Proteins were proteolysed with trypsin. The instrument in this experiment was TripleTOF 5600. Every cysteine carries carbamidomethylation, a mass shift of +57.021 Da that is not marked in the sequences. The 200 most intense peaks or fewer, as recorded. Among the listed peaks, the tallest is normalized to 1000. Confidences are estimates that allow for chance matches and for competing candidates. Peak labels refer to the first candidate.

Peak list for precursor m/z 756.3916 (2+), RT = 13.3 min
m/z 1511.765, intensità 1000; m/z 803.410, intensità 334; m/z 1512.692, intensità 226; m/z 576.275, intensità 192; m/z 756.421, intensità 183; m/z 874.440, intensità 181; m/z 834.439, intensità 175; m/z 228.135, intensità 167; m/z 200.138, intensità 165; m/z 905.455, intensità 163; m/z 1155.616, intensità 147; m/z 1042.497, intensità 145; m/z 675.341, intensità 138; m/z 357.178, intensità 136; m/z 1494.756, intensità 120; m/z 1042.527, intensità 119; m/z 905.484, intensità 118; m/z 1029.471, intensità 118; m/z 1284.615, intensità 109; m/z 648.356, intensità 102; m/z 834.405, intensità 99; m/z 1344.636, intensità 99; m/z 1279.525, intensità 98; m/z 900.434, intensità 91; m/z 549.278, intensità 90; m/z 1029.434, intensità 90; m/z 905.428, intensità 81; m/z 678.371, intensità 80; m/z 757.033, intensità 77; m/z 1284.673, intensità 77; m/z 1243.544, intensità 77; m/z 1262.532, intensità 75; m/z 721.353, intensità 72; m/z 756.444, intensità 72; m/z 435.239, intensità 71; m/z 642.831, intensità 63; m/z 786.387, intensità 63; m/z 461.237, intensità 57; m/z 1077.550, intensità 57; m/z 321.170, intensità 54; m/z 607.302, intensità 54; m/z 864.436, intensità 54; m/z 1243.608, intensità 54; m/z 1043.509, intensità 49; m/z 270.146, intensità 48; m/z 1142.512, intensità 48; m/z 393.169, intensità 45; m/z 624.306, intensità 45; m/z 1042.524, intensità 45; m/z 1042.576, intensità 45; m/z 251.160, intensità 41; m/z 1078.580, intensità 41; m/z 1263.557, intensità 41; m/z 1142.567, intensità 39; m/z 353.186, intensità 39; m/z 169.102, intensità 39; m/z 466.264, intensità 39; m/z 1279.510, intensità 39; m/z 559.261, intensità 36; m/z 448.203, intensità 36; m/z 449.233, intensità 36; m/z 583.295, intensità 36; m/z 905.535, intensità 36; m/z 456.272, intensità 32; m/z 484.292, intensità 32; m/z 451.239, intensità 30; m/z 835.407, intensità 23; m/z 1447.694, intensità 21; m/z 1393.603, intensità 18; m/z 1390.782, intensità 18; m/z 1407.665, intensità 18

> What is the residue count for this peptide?
Length: 12 residues.

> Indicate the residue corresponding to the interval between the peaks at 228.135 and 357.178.
Subtraction gives 129.043, which matches the residue mass of glutamate (E) (129.043).

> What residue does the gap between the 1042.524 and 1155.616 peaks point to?
The two peaks differ by 113.092; this matches leucine or isoleucine (L/I), residue mass 113.084.

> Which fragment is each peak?
435.24 is y3; 549.28 is y4; 648.36 is y5; 834.44 is y6; 905.46 is y7; 1042.52 is y8; 1155.62 is y9; 1284.67 is y10; 642.83 is y10++; 228.14 is b2; 357.18 is b3; 864.44 is b7; 1077.55 is b9; 200.14 is a2

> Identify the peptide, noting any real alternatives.
NIELHAWVNPYR
Estimated confidence: 0.99
Other possibilities: none found

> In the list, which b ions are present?
b2, b3, b7 and b9.

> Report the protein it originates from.
Uncharacterized lipoprotein YddW, UPF0748 family (SAMN05444065_1315, A0AB38C178), residues 105 to 116; number of other genes with the same peptide: 2.

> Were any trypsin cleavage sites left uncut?
No.